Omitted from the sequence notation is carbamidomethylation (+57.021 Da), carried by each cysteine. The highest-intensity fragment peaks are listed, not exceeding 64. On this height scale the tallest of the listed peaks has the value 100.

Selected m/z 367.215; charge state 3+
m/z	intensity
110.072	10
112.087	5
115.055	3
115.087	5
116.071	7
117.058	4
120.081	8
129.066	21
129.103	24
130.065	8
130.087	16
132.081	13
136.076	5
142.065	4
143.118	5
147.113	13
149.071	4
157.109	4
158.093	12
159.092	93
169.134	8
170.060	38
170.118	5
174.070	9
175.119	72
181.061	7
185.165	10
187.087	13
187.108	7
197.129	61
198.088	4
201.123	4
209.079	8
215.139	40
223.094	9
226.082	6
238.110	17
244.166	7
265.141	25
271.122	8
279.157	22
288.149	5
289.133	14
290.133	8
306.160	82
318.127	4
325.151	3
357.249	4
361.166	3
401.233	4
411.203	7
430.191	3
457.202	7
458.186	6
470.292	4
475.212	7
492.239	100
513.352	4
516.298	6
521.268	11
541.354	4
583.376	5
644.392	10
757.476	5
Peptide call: QDVLMRPLK
ID confidence: 90%
Close rivals: nothing close
Monoisotopic mass: 1098.6219 Da; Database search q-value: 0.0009; Source protein: Tight junction protein ZO-3 (Tjp3, Q9QXY1); Residues: 178-186; Neutral mass: 1098.623 Da
Identified fragments:
110.072	10	unknown
112.087	5	imm. R-NH3
115.055	3	unknown
115.087	5	unknown
116.071	7	unknown
117.058	4	unknown
120.081	8	unknown
129.066	21	unknown
129.103	24	y(1)-H2O
130.065	8	unknown
130.087	16	y(1)-NH3
132.081	13	unknown
136.076	5	unknown
142.065	4	unknown
143.118	5	unknown
147.113	13	y(1)
149.071	4	unknown
157.109	4	unknown
158.093	12	unknown
159.092	93	unknown
169.134	8	unknown
170.060	38	unknown
170.118	5	unknown
174.070	9	unknown
175.119	72	unknown
181.061	7	unknown
185.165	10	unknown
187.087	13	unknown
187.108	7	unknown
197.129	61	unknown
198.088	4	unknown
201.123	4	unknown
209.079	8	unknown
215.139	40	unknown
223.094	9	unknown
226.082	6	b(2)-H2O
238.110	17	unknown
244.166	7	unknown
265.141	25	unknown
271.122	8	unknown
279.157	22	unknown
288.149	5	unknown
289.133	14	unknown
290.133	8	unknown
306.160	82	unknown
318.127	4	unknown
325.151	3	b(3)-H2O
357.249	4	y(3)
361.166	3	unknown
401.233	4	unknown
411.203	7	unknown
430.191	3	unknown
457.202	7	unknown
458.186	6	unknown
470.292	4	unknown
475.212	7	unknown
492.239	100	unknown
513.352	4	y(4)
516.298	6	unknown
521.268	11	unknown
541.354	4	unknown
583.376	5	unknown
644.392	10	y(5)
757.476	5	y(6)

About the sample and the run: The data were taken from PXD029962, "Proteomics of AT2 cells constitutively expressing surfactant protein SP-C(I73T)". Sample source (organism): Mus musculus. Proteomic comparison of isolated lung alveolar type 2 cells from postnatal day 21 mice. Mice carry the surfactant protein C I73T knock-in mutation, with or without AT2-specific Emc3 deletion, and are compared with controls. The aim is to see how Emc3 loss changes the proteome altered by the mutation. Protease used: trypsin. Fragment spectra were generated by HCD and measured on Q Exactive HF.